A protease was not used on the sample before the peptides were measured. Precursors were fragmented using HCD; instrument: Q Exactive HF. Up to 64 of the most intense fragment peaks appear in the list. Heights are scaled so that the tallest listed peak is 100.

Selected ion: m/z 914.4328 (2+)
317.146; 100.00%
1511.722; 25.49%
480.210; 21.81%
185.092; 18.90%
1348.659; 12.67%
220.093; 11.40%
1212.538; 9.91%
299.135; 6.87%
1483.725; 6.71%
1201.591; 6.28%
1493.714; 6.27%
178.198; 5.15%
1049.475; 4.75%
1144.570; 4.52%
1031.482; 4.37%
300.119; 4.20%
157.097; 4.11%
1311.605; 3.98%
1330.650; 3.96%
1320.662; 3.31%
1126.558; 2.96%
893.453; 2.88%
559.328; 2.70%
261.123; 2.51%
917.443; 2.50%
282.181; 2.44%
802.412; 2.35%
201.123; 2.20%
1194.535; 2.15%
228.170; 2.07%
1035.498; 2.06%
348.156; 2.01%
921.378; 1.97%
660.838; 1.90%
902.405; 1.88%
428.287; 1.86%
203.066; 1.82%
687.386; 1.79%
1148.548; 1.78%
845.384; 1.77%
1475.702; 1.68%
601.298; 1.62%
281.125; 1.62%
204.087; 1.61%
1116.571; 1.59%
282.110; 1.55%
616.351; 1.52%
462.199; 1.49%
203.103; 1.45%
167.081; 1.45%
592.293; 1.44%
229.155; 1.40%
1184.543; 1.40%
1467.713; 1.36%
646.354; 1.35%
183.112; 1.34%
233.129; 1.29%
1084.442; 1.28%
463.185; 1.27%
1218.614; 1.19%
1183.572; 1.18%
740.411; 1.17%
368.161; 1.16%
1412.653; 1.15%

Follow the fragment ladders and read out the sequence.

From precursor m/z 914.4328 and charge 2+, the neutral mass comes to 1826.851 Da.

y ions read from the C-terminal end; the starting point is water plus a proton (19.018):
y2 220.093: +201.075 = a gap consistent with N + S
y3 317.146: +97.053 = P
y4 480.210: +163.064 = Y
Whole peptide (MH+) minus the last y ion: 1347.65 = a stretch that the mass alone does not identify

b ions read from the N-terminal end; the starting point is a proton (1.007):
b2 201.123: +200.116 = a gap consistent with L/I + S, or T + V
b4 428.287: +227.164 = a gap consistent with K + V
b5 559.328: +131.041 = M
b6 616.351: +57.023 = G
b7 687.386: +71.035 = A
b8 802.412: +115.026 = D
b9 917.443: +115.031 = D
b 1031.482: +114.039 = tentatively N, or G + G
b 1144.570: +113.088 = L/I
b 1201.591: +57.021 = G
b 1348.659: +147.068 = F
b 1511.722: +163.063 = Y
MH+ minus water minus the last b ion: 298.13 = a stretch that the mass alone does not identify

Combined: [gap 200.116][gap 227.164]MGADD[gap 114.039]LGFYP[gap 201.075]. These steps give only the mass of each gap. Any L could be I.

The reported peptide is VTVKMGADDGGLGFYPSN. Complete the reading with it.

Gap 200.116 -> VT (200.116)
Gap 227.164 -> VK (227.163)
Gap 114.039 -> GG (114.043)
Gap 201.075 -> SN (201.075)
Total: 1826.851 Da calculated, 1826.851 Da from the precursor.

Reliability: firm
Assignments: 157.097 internal PS-CO, 167.081 internal PS-H2O, 183.112 b2-H2O+, 185.092 internal PS, 201.123 b2+, 203.066 y2-NH3+, 220.093 y2+, 228.170 internal VK, 233.129 internal YP-CO, 261.123 internal YP, 282.181 b3-H2O+, 299.135 y3-H2O+, 300.119 y3-NH3+, 317.146 y3+, 348.156 internal YPS, 368.161 internal GFY, 428.287 b4+, 462.199 y4-H2O+, 463.185 y4-NH3+, 480.210 y4+, 559.328 b5+, 592.293 b13-H2O++, 601.298 b13++, 616.351 b6+, 687.386 b7+, 802.412 b8+, 917.443 b9+, 1031.482 b11+, 1116.571 a12+, 1126.558 b12-H2O+, 1144.570 b12+, 1183.572 b13-H2O+, 1201.591 b13+, 1320.662 a14+, 1330.650 b14-H2O+, 1348.659 b14+, 1483.725 a15+, 1493.714 b15-H2O+, 1511.722 b15+